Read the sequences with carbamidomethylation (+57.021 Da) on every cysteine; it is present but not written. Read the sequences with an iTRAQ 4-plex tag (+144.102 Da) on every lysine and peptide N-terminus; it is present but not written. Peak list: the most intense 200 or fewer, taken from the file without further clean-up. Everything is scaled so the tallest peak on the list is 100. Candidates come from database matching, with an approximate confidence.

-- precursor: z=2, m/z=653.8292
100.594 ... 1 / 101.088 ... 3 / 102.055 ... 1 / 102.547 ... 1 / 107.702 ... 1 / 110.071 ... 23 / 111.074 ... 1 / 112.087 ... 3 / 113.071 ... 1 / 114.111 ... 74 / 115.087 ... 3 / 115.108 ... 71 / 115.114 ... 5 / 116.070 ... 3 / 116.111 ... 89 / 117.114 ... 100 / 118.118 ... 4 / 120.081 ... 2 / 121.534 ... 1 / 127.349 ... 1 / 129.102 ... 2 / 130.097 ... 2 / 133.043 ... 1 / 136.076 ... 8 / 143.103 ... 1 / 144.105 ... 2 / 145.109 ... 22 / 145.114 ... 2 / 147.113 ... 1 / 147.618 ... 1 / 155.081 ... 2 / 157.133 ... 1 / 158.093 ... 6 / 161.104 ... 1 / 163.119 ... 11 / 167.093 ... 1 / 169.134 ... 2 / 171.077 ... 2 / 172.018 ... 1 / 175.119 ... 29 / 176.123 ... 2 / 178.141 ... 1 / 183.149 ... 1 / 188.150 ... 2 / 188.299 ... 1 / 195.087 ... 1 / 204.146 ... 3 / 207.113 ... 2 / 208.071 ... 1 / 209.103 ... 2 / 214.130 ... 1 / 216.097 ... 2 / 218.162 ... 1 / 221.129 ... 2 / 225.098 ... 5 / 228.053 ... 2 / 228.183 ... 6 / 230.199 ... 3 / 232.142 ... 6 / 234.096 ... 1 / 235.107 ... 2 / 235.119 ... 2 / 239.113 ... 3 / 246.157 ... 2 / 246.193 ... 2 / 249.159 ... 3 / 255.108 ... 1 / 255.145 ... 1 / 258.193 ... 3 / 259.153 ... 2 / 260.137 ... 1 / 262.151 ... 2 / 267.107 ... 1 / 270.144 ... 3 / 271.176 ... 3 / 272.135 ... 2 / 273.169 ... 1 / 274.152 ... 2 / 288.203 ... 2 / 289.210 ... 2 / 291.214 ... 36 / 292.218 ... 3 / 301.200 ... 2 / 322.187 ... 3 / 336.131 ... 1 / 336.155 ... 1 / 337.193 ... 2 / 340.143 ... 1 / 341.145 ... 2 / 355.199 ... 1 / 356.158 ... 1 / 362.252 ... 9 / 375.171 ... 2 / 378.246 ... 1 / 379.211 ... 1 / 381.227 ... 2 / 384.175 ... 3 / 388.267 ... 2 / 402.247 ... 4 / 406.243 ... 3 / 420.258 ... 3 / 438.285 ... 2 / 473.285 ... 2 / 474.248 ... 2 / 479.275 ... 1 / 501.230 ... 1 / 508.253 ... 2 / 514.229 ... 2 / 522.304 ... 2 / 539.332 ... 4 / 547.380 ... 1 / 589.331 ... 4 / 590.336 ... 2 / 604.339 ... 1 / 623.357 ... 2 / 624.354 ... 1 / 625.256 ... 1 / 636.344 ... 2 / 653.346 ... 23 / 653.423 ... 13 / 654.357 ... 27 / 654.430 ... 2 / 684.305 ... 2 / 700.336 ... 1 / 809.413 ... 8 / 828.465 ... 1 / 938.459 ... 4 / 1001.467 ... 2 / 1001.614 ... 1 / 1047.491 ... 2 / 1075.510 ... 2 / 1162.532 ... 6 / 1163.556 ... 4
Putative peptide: SHEGETAYIR (confidence 99%)
Elemental formula: C53[13C]3H87N16[15N]O19; Precursor error: +0.3 ppm; Matched intensity: 61%; Cleavages seen: 7 of 9; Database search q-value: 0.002; Observed mass: 1305.644 Da
Explained peaks:
* 175.119 = y1
* 288.203 = y2
* 522.304 = y4
* 623.357 = y5
* 809.413 = y7
* 938.459 = y8
* 1075.510 = y9
* 232.142 = b1
* 684.305 = b5
* 158.093 = y1-NH3
* 271.176 = y2-NH3
* 384.175 = b6-H2O(2+)
* 501.230 = b8-H2O(2+)
* 204.146 = a1
* 336.155 = internal TAY
* 102.055 = immonium E
* 110.071 = immonium H
* 112.087 = immonium R-NH3
* 136.076 = immonium Y
* 145.109 = whole tag
* 114.111 = tag reporter
* 115.108 = tag reporter
* 115.114 = tag reporter
* 116.111 = tag reporter
* 117.114 = tag reporter
* 111.074 = immonium H M+1
* 118.118 = tag reporter M+1
* 176.123 = y1 M+1

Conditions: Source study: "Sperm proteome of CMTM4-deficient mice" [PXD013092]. Sampled organism(s): Mus musculus. Sample conditions: material: sperm; itraq mix: Cmtm4 knockout and wild type. Digestion of the proteins employed trypsin. Instrument | Q Exactive.